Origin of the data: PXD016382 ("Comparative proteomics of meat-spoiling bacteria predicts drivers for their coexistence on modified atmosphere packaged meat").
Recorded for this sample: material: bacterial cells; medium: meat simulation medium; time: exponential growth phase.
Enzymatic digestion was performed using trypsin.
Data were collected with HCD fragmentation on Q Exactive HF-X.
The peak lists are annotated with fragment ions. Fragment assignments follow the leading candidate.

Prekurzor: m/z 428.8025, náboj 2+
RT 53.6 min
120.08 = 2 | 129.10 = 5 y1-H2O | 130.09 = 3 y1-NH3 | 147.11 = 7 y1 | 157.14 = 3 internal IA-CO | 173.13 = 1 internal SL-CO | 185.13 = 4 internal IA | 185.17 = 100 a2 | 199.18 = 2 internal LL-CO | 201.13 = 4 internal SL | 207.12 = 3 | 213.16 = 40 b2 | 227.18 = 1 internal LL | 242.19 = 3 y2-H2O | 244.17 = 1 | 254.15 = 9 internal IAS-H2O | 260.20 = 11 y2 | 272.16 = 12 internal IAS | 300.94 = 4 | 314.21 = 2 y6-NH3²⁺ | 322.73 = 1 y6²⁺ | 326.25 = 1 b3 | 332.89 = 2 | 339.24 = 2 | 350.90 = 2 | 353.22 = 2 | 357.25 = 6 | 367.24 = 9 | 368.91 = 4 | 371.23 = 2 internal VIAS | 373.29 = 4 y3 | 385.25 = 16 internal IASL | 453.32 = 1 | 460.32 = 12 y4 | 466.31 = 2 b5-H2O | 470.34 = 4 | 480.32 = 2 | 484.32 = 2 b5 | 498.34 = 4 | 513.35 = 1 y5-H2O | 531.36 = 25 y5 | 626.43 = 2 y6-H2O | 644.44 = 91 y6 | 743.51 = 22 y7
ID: IVIASLLK
How sure: confident
Runners-up: n/a
Mods: none
Formula: C41H77N9O10
Precursor mass error: +13.0 ppm
Share of listed intensity explained: 89%
Backbone bonds with an ion: 7 of 7
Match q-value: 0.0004
Order not fixed by the main ion series: none